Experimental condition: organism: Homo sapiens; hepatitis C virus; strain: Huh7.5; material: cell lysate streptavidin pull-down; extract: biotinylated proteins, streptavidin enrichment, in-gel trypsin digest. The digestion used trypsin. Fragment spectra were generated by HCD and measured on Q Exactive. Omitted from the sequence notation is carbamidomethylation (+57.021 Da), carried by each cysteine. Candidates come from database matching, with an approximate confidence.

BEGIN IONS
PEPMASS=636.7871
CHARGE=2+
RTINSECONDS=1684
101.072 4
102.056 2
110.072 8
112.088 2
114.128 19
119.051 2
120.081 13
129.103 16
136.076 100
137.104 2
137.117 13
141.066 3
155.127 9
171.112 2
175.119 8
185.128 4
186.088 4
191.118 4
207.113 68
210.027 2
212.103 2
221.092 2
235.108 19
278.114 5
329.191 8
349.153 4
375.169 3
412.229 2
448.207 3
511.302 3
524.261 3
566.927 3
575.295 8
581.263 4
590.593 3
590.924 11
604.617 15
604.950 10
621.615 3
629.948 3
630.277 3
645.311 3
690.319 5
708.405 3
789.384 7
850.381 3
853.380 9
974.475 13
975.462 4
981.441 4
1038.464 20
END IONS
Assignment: AYGGAYDVM[Oxidation]SSK[Label:13C(6)15N(2)]
Probability correct: 0.99
Molecular formula: C48[13C]6H81N11[15N]2O20S | Monoisotopic mass: 1271.5584 Da | Mass error: +1.0 ppm | Intensity explained: 60% | Bond coverage: 8 of 11 | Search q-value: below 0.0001 | From protein: Propionyl-CoA carboxylase beta chain, mitochondrial (PCCB, P05166) | Location: 434-445 | Order not shown by the fragments: A1-Y2, V8-M9
Matched peaks: 136.076 (immonium Y); 137.117 (y1-H2O); 155.127 (y1); 186.088 (int GGA); 207.113 (a2); 221.092 (int YG); 235.108 (b2); 278.114 (int YGG); 329.191 (y3); 349.153 (b4); 412.229 (y4-CH4SO); 575.295 (y5); 690.319 (y6); 789.384 (y7-CH4SO); 853.380 (y7); 981.441 (y9); 1038.464 (y10)